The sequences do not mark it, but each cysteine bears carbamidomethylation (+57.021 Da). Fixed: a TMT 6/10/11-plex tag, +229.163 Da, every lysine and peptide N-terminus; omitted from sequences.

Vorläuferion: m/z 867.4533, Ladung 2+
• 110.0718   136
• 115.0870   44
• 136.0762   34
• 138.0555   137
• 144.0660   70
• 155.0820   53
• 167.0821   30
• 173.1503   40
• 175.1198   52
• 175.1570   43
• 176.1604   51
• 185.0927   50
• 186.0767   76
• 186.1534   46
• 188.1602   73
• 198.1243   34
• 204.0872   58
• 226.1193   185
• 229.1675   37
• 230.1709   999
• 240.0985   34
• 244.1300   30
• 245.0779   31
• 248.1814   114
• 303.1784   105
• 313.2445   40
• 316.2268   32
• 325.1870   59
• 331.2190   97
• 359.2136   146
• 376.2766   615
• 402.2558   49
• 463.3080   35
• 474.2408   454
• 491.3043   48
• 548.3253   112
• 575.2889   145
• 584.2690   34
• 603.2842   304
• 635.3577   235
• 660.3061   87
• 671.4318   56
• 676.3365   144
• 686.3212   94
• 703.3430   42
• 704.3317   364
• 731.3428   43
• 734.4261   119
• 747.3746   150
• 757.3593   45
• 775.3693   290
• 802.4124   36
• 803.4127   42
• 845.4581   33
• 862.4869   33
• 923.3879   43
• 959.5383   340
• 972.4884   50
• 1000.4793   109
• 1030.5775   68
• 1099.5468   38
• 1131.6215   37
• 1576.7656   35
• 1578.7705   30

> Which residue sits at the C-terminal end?
The residue is lysine (K).

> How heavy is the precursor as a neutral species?
In daltons, 1732.892, from (m/z − 1.00728) × 2.

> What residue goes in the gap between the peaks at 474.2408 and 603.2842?
It works out to 129.0434, which fits glutamine (Q) with deamidation (residue mass 129.0426).

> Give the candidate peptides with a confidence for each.
1) EN[Deamidated]Q[Deamidated]TAPQVSGDK - secure, 99%

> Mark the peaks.
y1	376.2766
y2	491.3043
y3	548.3253
y4	635.3577
y5	734.4261
y6	862.4869
y7	959.5383
y8	1030.5775
y9	1131.6215
b1	359.2136
b2	474.2408
b3	603.2842
b4	704.3317
b5	775.3693
b7	1000.4793
b8	1099.5468
y6-NH3	845.4581
b4-H2O	686.3212
b5-H2O	757.3593
a1	331.2190
a3	575.2889
a4	676.3365
a5	747.3746
a7	972.4884
internal PQ-CO	198.1243
internal PQ	226.1193
internal VSG	244.1300
internal N[Deamidated]Q[Deamidated]	245.0779
internal PQV	325.1870
internal PQVSGD	584.2690
whole tag	230.1709

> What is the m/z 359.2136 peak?
mz=359.2136; ion=b1; description=the first residue (E), charge 1+

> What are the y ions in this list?
y1, y2, y3, y4, y5, y6, y7, y8 and y9.

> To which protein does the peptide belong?
Protein GPR108 (Gpr108, Q91WD0), residues 181 to 192.